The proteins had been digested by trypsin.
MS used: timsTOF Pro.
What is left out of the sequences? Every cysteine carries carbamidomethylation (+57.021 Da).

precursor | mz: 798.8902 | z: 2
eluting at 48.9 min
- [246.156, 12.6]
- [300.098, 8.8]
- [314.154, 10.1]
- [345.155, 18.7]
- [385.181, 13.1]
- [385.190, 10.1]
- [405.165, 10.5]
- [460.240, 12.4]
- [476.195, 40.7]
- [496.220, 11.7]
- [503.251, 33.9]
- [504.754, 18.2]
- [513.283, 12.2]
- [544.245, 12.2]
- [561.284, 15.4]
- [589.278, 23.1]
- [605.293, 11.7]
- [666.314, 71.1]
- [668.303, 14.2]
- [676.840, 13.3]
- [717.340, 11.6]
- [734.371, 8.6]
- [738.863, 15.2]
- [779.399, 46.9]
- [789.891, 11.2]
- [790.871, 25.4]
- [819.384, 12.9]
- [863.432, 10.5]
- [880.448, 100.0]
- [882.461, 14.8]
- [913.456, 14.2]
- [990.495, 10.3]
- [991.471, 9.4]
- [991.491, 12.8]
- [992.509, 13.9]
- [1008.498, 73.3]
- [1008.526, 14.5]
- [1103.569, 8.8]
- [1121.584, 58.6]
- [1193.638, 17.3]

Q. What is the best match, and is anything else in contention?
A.
#1 MLCALQTIYGAEAR, probability 99%

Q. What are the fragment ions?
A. y2 = 246.16 | LCA internal = 345.16 | b3 = 405.17 | b4 = 476.20 | y5 = 503.25 | y9^2+ = 504.75 | a5 = 561.28 | b5 = 589.28 | y6 = 666.31 | y12-NH3^2+ = 668.30 | y12^2+ = 676.84 | b6 = 717.34 | y7 = 779.40 | precursor-H2O^2+ = 789.89 | y8-NH3 = 863.43 | y8 = 880.45 | b8-H2O = 913.46 | y9-H2O = 990.50 | y9-NH3 = 991.49 | y9 = 1008.50 | y10-H2O = 1103.57 | y10 = 1121.58